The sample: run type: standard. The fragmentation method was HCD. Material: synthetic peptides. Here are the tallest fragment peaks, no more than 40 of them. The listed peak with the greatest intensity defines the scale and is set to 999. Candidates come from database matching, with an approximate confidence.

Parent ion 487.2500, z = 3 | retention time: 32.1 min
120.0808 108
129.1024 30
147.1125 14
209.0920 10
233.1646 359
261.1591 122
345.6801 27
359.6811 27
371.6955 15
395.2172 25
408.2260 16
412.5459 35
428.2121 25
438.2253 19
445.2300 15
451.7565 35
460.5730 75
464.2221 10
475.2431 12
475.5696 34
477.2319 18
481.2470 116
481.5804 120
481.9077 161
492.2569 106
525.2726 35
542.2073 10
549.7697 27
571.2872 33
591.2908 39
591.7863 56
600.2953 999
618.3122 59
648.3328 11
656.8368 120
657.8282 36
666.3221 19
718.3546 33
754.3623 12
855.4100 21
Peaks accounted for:
mz,ion
120.0808,imm(F)
129.1024,y1-H2O
147.1125,y1
233.1646,a2
261.1591,b2
359.6811,y5 2+
371.6955,b6 2+
408.2260,y3
428.2121,y6 2+
438.2253,y10 3+
445.2300,b7 2+
477.2319,b4
481.2470,precursor-H2O 3+
481.5804,precursor-NH3 3+
492.2569,y7 2+
549.7697,y8 2+
571.2872,y4
591.2908,b9-H2O 2+
591.7863,b9-NH3 2+
600.2953,b9 2+
656.8368,y10 2+
718.3546,y5
855.4100,y6
Proposed peptide: FITDKHFYFNK [secure]
PTMs: none; Molecular formula: C72H98N16O17; Monoisotopic mass: 1458.7296 Da; Precursor error: -1.0 ppm; Intensity explained: 80%; Bonds covered: 10 of 10; Observed mass: 1458.728 Da; Stretches of unproven order: none